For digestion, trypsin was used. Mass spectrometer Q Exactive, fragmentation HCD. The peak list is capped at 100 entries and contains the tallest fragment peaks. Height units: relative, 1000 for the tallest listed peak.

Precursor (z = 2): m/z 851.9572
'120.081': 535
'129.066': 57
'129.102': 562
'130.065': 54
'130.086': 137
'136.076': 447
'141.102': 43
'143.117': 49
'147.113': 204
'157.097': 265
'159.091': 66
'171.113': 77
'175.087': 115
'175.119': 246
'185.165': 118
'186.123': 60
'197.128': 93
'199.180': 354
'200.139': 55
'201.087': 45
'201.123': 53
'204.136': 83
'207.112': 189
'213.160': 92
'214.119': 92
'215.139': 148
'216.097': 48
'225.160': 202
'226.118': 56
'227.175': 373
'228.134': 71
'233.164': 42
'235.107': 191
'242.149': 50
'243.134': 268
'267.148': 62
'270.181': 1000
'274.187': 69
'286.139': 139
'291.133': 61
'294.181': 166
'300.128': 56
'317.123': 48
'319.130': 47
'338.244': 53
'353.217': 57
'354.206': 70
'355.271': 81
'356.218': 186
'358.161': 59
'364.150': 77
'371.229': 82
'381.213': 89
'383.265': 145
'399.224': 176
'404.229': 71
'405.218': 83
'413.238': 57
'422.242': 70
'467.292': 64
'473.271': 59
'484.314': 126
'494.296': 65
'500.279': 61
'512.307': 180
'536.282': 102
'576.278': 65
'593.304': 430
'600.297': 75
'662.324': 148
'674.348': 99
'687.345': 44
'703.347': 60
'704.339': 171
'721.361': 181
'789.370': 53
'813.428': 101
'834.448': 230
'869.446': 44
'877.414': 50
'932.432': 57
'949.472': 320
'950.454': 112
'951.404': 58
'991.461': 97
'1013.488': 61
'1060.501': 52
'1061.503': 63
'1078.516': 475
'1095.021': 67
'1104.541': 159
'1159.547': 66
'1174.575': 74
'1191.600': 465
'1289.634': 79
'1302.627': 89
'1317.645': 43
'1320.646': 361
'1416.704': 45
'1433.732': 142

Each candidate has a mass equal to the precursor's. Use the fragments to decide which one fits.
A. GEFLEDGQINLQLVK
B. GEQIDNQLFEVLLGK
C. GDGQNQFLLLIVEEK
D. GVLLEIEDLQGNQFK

Pick D, GVLLEIEDLQGNQFK.

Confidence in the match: 99%
Fragment ions:
- 270.181: b(3)
- 129.102: a(2)
- 120.081: immonium F
- 1078.516: y(9)
- 1191.600: y(10)
- 593.304: y(5)
- 227.175: int(LL)
- 1320.646: y(11)
- 199.180: int(LL-CO)
- 949.472: y(8)
- 243.134: int(LE)
- 157.097: b(2)
- 834.448: y(7)
- 147.113: y(1)
- 356.218: int(LLE)
- 721.361: y(6)
- 512.307: b(5)
- 704.339: y(6)-NH3
- 294.181: y(2)
- 215.139: int(LE-CO)
- 383.265: b(4)
- 1433.732: y(12)
- 130.086: y(1)-NH3
- 484.314: a(5)
- 185.165: int(VL-CO)
- 536.282: y(4)
- 213.160: int(VL)
- 1302.627: y(11)-H2O
- 355.271: a(4)
- 1174.575: y(10)-NH3
- 404.229: y(3)-H2O
- 422.242: y(3)
- 576.278: y(5)-NH3
- 494.296: b(5)-H2O
- 1061.503: y(9)-H2O 13C
- 358.161: int(IED)
- 300.128: int(QGN)
- 1060.501: y(9)-H2O
- 242.149: int(LQ)
- 1416.704: y(12)-NH3